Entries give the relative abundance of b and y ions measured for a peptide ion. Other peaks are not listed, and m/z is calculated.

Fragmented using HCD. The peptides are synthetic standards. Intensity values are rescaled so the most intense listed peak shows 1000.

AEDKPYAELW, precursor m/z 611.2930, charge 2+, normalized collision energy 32
[201.087,170] <b2>
[205.097,1000] <y1>
[316.114,40] <b3>
[318.181,320] <y2>
[444.209,70] <b4>
[452.706,20] <b8++>
[541.262,30] <b5>
[704.325,220] <b6>
[775.362,180] <b7>
[778.377,40] <y6>
[904.405,640] <b8>
[906.472,30] <y7>
[1017.489,310] <b9>
[1021.499,70] <y8>
[1150.542,10] <y9>

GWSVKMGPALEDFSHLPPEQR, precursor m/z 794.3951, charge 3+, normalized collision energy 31
[175.119,90] <y1>
[244.108,110] <b2>
[303.178,130] <y2>
[313.666,20] <y5++>
[331.140,140] <b3>
[438.738,20] <y7++>
[529.273,70] <y4>
[555.788,10] <y9++>
[626.326,1000] <y5>
[677.823,20] <y11++>
[689.344,80] <b6>
[739.410,170] <y6>
[746.365,20] <b7>
[818.410,60] <y14++>
[821.888,110] <b15++>
[846.921,110] <y15++>
[876.469,90] <y7>
[878.430,70] <b16++>
[912.441,110] <y16++>
[914.455,20] <b9>
[963.501,70] <y8>
[976.488,140] <y17++>
[1225.596,20] <y10>
[1271.609,30] <b12>
[1354.639,20] <y11>
[1505.709,20] <b14>

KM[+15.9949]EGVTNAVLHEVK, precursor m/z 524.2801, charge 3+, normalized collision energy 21
[424.203,500] <b8++>
[625.367,1000] <y5>
[663.330,1000] <b12++>
[721.869,500] <y13++>

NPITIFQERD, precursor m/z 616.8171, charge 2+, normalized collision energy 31
[212.103,120] <b2>
[290.146,60] <y2>
[325.187,290] <b3>
[347.661,10] <y5++>
[419.188,60] <y3>
[426.235,70] <b4>
[547.247,140] <y4>
[559.796,100] <y9++>
[694.315,650] <y5>
[807.400,360] <y6>
[908.447,1000] <y7>
[1021.531,220] <y8>
[1118.584,10] <y9>

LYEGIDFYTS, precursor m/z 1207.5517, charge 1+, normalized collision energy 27
[207.098,60] <y2>
[277.155,600] <b2>
[370.161,130] <y3>
[406.197,360] <b3>
[463.219,1000] <b4>
[517.229,130] <y4>
[576.303,400] <b5>
[632.256,50] <y5>
[691.330,800] <b6>
[745.340,90] <y6>
[802.362,120] <y7>
[838.398,870] <b7>
[931.404,210] <y8>
[1001.461,390] <b8>
[1094.468,90] <y9>
[1102.509,200] <b9>

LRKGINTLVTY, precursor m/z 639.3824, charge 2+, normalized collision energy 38
[182.081,830] <y1>
[270.192,140] <b2>
[283.129,1000] <y2>
[284.700,10] <b5++>
[341.722,70] <b6++>
[382.197,20] <y3>
[392.245,240] <b7++>
[448.787,230] <b8++>
[455.309,60] <b4>
[498.322,30] <b9++>
[568.393,190] <b5>
[682.436,460] <b6>
[783.484,470] <b7>
[896.568,620] <b8>
[995.636,360] <b9>
[1096.684,20] <b10>

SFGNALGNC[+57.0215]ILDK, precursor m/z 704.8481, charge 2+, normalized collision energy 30
[147.113,70] <y1>
[235.108,280] <b2>
[262.140,180] <y2>
[292.129,100] <b3>
[375.224,180] <y3>
[406.172,60] <b4>
[477.209,170] <b5>
[488.308,60] <y4>
[590.293,40] <b6>
[648.339,90] <y5>
[762.381,100] <y6>
[819.403,1000] <y7>
[932.487,590] <y8>
[1003.524,280] <y9>
[1117.567,80] <y10>
[1174.589,390] <y11>

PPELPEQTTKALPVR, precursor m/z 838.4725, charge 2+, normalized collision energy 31
[175.119,110] <y1>
[195.113,100] <b2>
[324.155,360] <b3>
[371.240,170] <y3>
[437.239,490] <b4>
[484.324,50] <y4>
[507.309,20] <y9++>
[555.361,60] <y5>
[596.814,10] <b11++>
[620.356,350] <y11++>
[663.335,30] <b6>
[676.898,210] <y12++>
[683.456,40] <y6>
[741.420,80] <y13++>
[784.504,60] <y7>
[789.946,710] <y14++>
[791.393,20] <b7>
[885.552,120] <y8>
[1013.610,100] <y9>
[1142.653,70] <y10>
[1192.621,20] <b11>
[1239.706,1000] <y11>
[1305.705,60] <b12>
[1352.790,120] <y12>
[1481.832,80] <y13>
[1578.885,70] <y14>

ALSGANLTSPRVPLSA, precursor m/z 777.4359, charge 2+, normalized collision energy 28
[177.087,100] <y2>
[185.128,230] <b2>
[272.160,80] <b3>
[329.182,60] <b4>
[387.224,290] <y4>
[400.219,130] <b5>
[486.292,20] <y5>
[514.262,140] <b6>
[584.328,20] <b12++>
[627.346,190] <b7>
[685.375,40] <y14++>
[728.394,70] <b8>
[732.912,50] <b15++>
[739.446,550] <y7>
[741.917,30] <y15++>
[815.426,30] <b9>
[826.478,550] <y8>
[927.526,1000] <y9>
[1040.610,260] <y10>
[1068.580,50] <b11>
[1154.653,330] <y11>
[1167.648,140] <b12>
[1225.690,60] <y12>
[1282.711,90] <y13>
[1369.743,180] <y14>

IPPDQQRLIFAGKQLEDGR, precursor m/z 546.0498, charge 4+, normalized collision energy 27
[211.144,151] <b2>
[232.140,113] <y2>
[347.167,19] <y3>
[359.180,19] <y6++>
[476.210,38] <y4>
[560.791,19] <y10++>
[586.992,38] <y15+++>
[589.294,76] <y5>
[657.685,1000] <y17+++>
[690.036,245] <y18+++>
[717.353,38] <y6>

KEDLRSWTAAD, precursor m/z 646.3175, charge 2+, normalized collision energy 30
[134.045,130] <y1>
[205.082,390] <y2>
[258.145,60] <b2>
[276.119,80] <y3>
[373.172,160] <b3>
[377.167,80] <y4>
[458.238,70] <b7++>
[486.256,60] <b4>
[508.762,320] <b8++>
[544.280,1000] <b9++>
[579.799,980] <b10++>
[642.357,90] <b5>
[729.389,40] <b6>
[806.379,80] <y7>
[915.468,160] <b7>
[919.463,280] <y8>
[1016.516,130] <b8>
[1034.490,320] <y9>
[1087.553,220] <b9>
[1163.533,380] <y10>